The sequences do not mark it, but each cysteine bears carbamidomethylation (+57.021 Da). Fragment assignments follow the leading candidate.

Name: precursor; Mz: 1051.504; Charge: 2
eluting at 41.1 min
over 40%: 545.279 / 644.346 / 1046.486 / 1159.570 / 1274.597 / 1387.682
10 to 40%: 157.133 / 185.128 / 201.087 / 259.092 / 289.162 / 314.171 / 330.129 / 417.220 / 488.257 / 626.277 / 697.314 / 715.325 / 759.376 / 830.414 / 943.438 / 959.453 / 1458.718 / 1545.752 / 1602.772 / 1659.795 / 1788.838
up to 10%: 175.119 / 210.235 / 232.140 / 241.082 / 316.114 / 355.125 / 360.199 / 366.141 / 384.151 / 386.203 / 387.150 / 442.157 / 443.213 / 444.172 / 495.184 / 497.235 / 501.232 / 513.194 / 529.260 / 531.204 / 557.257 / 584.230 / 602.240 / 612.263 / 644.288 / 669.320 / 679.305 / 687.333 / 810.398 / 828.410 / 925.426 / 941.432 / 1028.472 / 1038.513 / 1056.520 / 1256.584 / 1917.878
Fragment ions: 1046.486 -> y(12), 1274.597 -> y(14), 545.279 -> y(7), 1387.682 -> y(15), 1159.570 -> y(13), 644.346 -> y(8), 830.414 -> y(10), 1458.718 -> y(16), 959.453 -> y(11), 1659.795 -> y(19), 417.220 -> y(5), 759.376 -> y(9), 185.128 -> b(2), 1545.752 -> y(17), 715.325 -> b(8), 289.162 -> y(3), 697.314 -> b(8)-H2O, 1602.772 -> y(18), 943.438 -> b(10), 314.171 -> b(3), 488.257 -> y(6), 626.277 -> b(7)-H2O, 201.087 -> int(AE), 157.133 -> a(2), 1788.838 -> y(20), 330.129 -> int(AEE), 259.092 -> int(EE), 644.288 -> b(7), 443.213 -> b(4), 828.410 -> b(9), 925.426 -> b(10)-H2O, 810.398 -> b(9)-H2O, 360.199 -> y(4), 1256.584 -> y(14)-H2O, 1056.520 -> b(11), 175.119 -> y(1), 1038.513 -> b(11)-H2O, 1028.472 -> y(12)-H2O, 316.114 -> int(EEG), 241.082 -> int(EE-H2O), 529.260 -> a(6), 232.140 -> y(2), 687.333 -> a(8), 557.257 -> b(6), 387.150 -> int(AEEG), 1917.878 -> y(21)
Top hit: IAEEGGSALDLSEADVGAGAGGR (99%)
Elemental formula: C85H140N26O36 | Calculated mass: 2100.9924 Da | Share of listed intensity explained: 91% | Bond coverage: 21 of 22 | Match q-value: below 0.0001

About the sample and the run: Derived from Cupriavidus necator H16. Experimental condition: strain: H16 (DSM 428); genome: GCA_000009285.2; material: whole cells; setting: chemostat steady state; medium: minimal medium, ammonium limitation (fructose carbon source); dilution rate: 0.20 per hour. Peptides were generated by digestion with trypsin. The spectra come from Q Exactive HF, and fragmentation was by HCD.